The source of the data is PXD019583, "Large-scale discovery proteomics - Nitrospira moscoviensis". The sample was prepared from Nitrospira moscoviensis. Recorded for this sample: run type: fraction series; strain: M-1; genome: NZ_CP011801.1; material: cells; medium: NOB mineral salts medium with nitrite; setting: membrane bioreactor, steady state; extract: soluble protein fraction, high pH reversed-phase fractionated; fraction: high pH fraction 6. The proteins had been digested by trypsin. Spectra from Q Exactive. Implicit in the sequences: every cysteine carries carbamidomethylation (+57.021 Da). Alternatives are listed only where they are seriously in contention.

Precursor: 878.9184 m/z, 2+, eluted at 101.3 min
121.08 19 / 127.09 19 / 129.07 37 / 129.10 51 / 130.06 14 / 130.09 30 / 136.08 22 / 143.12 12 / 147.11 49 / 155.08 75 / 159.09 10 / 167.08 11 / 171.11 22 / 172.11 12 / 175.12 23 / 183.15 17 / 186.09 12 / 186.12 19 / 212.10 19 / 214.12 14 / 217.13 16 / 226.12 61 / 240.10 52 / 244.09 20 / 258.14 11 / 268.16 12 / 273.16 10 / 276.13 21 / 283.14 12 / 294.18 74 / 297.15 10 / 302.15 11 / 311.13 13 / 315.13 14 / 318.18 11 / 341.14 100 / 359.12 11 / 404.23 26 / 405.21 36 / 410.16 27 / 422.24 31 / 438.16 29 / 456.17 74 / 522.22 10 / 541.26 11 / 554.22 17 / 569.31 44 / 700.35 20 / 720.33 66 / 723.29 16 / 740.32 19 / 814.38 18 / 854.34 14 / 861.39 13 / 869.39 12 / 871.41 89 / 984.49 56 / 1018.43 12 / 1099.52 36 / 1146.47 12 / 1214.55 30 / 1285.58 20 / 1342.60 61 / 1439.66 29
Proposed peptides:
  LGFPGADDLGNMFQFK (confident)
PTMs: none; Molecular formula: C81H117N19O23S; Calculated mass: 1755.8290 Da; Error: -3.9 ppm; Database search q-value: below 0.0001; Protein: NmrA-like family domain-containing protein 1 (NMRAL, A0A0K2GHQ7); Protein positions: 261-276; Stretches of unproven order: L1-G2
Assignments:
341.14  internal PGAD
871.41  y7
155.08  internal PG
294.18  y2
456.17  internal PGADD
720.33  y13 2+
226.12  internal PGA
1342.60  y12
984.49  y8
129.10  y1-H2O
147.11  y1
569.31  y4
129.07  internal GA
405.21  y3-NH3
1099.52  y9
422.24  y3
130.09  y1-NH3
1214.55  y10
1439.66  y13
404.23  y3-H2O
171.11  b2
276.13  internal FQ
244.09  internal GAD
700.35  y5
1285.58  y11
127.09  internal PG-CO
814.38  y6
143.12  a2
541.26  y9-H2O 2+
302.15  internal GFP
318.18  b3
359.12  internal GADD